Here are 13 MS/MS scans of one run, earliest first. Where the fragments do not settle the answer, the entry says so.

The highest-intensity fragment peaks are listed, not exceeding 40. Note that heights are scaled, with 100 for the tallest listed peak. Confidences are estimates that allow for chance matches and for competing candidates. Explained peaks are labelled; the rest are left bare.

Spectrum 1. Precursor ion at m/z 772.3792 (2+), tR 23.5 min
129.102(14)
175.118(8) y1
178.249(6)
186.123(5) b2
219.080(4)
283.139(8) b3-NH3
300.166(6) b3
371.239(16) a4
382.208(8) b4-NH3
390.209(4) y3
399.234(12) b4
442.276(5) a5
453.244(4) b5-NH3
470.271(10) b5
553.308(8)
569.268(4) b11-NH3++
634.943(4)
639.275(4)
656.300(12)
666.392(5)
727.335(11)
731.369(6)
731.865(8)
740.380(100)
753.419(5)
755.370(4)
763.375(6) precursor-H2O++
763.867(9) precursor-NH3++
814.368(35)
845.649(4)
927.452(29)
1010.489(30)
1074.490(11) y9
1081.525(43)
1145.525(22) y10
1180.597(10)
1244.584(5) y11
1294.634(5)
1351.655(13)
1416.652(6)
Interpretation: KGNVAM[Dioxidation]LSASYSQR
Certainty: doubtful

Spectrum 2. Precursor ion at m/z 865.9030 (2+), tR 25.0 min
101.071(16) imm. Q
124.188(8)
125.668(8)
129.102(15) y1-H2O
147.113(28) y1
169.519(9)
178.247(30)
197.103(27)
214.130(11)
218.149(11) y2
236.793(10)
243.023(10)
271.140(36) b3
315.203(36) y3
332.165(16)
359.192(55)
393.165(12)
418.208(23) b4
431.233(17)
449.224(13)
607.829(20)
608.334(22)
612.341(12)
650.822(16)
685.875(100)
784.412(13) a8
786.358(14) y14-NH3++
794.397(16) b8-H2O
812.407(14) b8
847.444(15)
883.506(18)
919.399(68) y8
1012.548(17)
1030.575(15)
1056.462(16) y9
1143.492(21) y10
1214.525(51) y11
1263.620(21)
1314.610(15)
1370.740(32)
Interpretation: AAQFVASHPGEVC[Cysteinyl]PAK
Certainty: fairly confident
Modifications: cysteinylation on C13
Bond coverage: 9 of 15
Source protein: Alkyl hydroperoxide reductase C (ahpC, A0A0H5B3W0)
Residues whose order the peaks leave open: A1-Q3, P9-C13

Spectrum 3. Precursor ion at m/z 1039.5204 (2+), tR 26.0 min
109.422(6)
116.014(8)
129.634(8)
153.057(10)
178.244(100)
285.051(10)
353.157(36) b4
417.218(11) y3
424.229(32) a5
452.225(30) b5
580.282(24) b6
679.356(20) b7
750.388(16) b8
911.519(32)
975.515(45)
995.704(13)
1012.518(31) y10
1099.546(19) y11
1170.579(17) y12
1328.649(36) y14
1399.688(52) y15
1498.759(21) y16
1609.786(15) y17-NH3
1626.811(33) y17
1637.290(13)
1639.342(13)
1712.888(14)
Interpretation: AGSHVQVAGTASPEGGAALNQR
Certainty: tentative

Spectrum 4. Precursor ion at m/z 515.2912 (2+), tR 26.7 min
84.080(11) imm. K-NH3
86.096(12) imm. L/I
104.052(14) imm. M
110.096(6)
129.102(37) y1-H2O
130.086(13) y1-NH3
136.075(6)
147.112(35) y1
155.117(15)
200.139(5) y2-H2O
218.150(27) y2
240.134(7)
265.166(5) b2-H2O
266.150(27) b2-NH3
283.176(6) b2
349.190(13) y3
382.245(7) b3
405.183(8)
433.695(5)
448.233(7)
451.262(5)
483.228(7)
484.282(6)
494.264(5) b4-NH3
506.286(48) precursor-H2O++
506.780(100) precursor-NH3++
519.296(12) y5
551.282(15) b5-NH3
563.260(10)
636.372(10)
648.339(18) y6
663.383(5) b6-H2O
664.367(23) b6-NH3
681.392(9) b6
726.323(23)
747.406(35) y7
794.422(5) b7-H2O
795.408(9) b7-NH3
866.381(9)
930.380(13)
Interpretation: [Delta:H(2)C(2)]-QKVEGIMAK
Certainty: leaning

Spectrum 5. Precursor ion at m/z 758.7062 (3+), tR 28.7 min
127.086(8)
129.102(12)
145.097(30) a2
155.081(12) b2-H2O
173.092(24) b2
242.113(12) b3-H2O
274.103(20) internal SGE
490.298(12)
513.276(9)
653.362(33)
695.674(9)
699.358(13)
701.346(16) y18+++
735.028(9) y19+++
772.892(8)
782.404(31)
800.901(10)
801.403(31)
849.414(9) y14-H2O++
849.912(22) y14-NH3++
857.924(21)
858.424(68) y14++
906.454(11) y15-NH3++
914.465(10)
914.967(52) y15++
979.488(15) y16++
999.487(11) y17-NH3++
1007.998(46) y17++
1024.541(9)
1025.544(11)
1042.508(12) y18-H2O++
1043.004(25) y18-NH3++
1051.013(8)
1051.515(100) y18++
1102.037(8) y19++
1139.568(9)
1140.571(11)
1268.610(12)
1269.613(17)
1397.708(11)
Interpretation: ATSGEISGYNENNKE[Methyl]YKISR
Certainty: doubtful
Also possible: ATSGEISGYNE[Methyl]NNKEYKISR [doubtful]
Positional isomers that this scan does not fully resolve.

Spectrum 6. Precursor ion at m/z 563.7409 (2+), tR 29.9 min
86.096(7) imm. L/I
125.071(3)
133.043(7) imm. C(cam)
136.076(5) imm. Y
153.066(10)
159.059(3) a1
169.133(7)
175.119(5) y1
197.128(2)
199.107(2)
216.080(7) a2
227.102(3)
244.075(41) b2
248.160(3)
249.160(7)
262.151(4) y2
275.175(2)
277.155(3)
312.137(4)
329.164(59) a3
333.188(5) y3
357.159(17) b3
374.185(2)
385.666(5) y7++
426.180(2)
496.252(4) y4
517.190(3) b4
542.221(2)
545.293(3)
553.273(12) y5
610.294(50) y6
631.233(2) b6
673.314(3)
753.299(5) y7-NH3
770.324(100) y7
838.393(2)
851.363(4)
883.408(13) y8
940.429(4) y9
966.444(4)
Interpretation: [Delta:H(2)C(2)]-C[Carbamidomethyl]GIC[Carbamidomethyl]GGYASR
Certainty: fairly confident
Modifications: an acetaldehyde adduct on the N-terminus, carbamidomethylation on C1 and carbamidomethylation on C4
Bond coverage: 9 of 9
Residues whose order the peaks leave open: none

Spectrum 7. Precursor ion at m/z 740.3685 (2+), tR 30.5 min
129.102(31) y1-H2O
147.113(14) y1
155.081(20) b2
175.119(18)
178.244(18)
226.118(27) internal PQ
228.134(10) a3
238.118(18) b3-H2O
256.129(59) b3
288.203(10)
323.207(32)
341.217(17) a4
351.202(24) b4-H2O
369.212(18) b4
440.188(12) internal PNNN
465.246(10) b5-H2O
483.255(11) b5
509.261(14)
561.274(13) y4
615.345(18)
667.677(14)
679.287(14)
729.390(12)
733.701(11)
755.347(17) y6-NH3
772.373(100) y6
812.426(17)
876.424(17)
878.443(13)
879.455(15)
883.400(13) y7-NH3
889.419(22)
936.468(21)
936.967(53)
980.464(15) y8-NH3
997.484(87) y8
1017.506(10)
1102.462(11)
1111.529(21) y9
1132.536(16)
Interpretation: [Delta:H(2)C(2)]-AGTLNPQPNNNWK
Certainty: fairly confident
Modifications: an acetaldehyde adduct on the N-terminus
Bond coverage: 7 of 12
Residues whose order the peaks leave open: A1-G2, P6-Q7, P8-N9, N10-W12

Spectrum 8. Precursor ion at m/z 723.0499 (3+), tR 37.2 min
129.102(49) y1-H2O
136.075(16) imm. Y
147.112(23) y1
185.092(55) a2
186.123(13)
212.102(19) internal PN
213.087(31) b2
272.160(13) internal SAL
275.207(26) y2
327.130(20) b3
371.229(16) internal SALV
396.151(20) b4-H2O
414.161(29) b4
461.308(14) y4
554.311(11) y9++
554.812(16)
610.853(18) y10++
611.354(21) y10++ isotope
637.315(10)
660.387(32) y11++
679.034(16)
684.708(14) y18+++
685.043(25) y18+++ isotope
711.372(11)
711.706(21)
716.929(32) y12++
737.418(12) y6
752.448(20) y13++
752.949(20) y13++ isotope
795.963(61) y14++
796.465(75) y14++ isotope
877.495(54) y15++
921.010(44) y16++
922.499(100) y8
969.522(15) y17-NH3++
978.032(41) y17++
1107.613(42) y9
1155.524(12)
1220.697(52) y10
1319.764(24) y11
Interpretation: DPNSYSALVLK[Carbamidomethyl]GQFESVKK
Certainty: leaning

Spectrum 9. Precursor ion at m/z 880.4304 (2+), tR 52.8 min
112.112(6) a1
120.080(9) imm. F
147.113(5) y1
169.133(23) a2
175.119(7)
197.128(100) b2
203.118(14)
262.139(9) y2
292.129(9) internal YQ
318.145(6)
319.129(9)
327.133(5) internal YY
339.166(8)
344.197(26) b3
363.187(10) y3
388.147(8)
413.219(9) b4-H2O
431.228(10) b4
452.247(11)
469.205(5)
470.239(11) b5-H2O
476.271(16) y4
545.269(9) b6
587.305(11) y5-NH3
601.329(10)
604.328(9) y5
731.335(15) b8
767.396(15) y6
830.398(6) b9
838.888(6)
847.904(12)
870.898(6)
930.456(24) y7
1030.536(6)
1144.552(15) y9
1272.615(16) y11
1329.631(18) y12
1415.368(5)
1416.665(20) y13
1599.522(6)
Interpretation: [Delta:H(2)C(2)]-IGFSGGADVYYQLTDK
Certainty: fairly confident
Modifications: an acetaldehyde adduct on the N-terminus
Bond coverage: 14 of 15
Residues whose order the peaks leave open: I1-G2

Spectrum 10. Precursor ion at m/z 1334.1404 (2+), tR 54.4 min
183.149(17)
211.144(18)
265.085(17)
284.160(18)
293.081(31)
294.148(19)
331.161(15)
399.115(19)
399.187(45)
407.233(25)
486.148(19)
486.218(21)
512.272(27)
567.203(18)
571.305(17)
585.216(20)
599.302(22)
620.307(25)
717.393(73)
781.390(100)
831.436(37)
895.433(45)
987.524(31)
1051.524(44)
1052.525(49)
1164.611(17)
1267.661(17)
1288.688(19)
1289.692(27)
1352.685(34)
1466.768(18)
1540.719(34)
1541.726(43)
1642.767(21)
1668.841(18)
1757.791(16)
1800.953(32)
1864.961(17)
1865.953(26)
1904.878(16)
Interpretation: no reliable match

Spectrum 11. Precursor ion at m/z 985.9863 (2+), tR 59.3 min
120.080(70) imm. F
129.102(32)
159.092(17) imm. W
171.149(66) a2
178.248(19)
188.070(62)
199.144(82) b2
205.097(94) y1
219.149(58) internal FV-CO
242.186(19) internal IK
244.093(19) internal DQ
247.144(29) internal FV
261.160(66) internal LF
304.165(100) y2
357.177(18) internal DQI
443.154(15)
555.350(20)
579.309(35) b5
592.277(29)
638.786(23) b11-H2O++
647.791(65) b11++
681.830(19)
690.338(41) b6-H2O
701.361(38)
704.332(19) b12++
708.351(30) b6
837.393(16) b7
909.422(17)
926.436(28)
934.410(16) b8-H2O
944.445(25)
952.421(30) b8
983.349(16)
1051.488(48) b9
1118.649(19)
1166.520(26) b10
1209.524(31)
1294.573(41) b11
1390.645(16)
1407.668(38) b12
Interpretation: VVIKDEEDVDQILFVW plus an aluminium ion in place of three protons (+23.958 Da), site not determined
Certainty: fairly confident

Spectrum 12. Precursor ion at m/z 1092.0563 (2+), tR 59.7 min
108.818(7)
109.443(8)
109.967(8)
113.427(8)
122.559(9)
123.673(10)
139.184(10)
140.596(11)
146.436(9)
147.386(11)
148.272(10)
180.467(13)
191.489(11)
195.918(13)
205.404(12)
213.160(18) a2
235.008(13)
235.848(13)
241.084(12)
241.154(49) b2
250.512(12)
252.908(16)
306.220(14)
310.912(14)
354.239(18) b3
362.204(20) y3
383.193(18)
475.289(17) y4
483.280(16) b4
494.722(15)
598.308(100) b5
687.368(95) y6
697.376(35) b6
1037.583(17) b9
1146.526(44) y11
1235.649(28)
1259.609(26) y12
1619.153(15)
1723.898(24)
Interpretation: [Delta:H(2)C(2)]-TLIEDVVQLGDATDPDINTK
Certainty: fairly confident
Modifications: an acetaldehyde adduct on the N-terminus
Bond coverage: 10 of 19
Source protein: Gliding motility protein GldB (CUB97_01850, A0A2M8MB67)
Residues whose order the peaks leave open: T1-L2, V7-Q8, G10-D14, P15-D16, N18-K20

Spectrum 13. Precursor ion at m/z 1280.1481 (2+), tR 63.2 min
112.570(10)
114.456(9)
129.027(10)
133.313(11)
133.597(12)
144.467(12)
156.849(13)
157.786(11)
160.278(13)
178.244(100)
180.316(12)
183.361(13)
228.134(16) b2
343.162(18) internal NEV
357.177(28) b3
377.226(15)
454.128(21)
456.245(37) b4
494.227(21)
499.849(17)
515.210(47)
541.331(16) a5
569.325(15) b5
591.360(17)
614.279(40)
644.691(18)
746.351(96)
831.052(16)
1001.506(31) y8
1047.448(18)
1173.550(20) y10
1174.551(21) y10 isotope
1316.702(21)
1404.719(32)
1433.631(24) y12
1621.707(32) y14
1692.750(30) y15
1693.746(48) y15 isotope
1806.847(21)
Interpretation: INEVILALASTMEGDTTNFYISR as its M+1 isotope
Certainty: fairly confident
Modifications: none
Bond coverage: 9 of 22
Source protein: Recombination protein RecR (recR, A0A0S3UHM8)
Residues whose order the peaks leave open: I1-N2, L6-L8, S10-T11, M12-E13, G14-D15, T16-R23

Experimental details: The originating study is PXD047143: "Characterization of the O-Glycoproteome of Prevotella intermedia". Derived from Prevotella intermedia ATCC 25611 = DSM 20706. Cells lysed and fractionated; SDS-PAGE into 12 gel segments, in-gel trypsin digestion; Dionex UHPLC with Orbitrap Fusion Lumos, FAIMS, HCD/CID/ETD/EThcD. Conditions of this sample: strain: ATCC 25611. Proteolytic enzyme: trypsin. Measured on Orbitrap Fusion Lumos.